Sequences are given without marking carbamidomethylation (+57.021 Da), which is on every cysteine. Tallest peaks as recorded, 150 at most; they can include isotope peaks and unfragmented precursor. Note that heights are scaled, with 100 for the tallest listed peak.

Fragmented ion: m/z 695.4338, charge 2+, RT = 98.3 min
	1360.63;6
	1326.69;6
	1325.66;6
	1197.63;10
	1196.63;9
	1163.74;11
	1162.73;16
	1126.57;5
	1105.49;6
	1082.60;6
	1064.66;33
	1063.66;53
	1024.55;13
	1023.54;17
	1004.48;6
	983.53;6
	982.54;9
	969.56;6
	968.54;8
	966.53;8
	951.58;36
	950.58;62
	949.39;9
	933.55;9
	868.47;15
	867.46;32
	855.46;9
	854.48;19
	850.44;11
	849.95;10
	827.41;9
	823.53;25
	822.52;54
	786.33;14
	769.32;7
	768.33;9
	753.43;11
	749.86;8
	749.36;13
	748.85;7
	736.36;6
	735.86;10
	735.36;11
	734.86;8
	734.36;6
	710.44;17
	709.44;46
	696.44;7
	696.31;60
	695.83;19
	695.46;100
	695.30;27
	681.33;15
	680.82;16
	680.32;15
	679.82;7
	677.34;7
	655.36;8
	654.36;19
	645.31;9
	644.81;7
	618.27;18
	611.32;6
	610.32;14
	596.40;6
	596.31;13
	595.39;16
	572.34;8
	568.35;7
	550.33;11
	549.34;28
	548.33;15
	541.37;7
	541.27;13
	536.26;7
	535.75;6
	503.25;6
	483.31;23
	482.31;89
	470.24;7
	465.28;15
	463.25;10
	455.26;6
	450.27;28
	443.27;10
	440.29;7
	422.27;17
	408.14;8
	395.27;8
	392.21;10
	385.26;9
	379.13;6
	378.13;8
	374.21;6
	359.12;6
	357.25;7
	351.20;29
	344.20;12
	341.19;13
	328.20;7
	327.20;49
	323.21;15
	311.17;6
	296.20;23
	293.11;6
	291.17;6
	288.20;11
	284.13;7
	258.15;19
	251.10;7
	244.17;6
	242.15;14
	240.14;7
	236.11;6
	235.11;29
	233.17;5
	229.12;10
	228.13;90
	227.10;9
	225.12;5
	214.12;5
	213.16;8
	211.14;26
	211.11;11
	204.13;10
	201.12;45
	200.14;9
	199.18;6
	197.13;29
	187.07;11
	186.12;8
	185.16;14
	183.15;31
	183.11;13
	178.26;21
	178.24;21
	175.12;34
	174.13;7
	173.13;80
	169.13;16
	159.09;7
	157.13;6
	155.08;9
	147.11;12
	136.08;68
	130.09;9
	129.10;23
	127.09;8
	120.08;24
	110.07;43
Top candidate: LNVLQINLPPLR
Reliability: firm, 99%
Not ruled out: none in contention
Formula: C64H112N18O16 | Precursor error: +1.9 ppm | Share of listed intensity explained: 30% | Neutral mass: 1388.853 Da
Assigned peaks: b2 (228.13), y4 (482.31), y8 (950.58), y7 (822.52), y9 (1063.66), b3 (327.20), y6 (709.44), y8 13C (951.58), y1 (175.12), y9 13C (1064.66), y7 13C (823.53), y4 13C (483.31), b4-H2O (422.27), y6 13C (710.44), y5 (595.39), y10 (1162.73), y4-NH3 (465.28), y10 13C (1163.74), y2 (288.20), b2-NH3 (211.11), a2 (200.14), y3 (385.26), y8-NH3 (933.55), b5 (568.35), b3 13C (328.20), b4 (440.29), int(NVLQ) (455.26)

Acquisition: Sample species: Moorella thermoacetica ATCC 39073. Digestion was done with trypsin. The peptide ions were fragmented by HCD; the mass spectrometer was Orbitrap Fusion Lumos.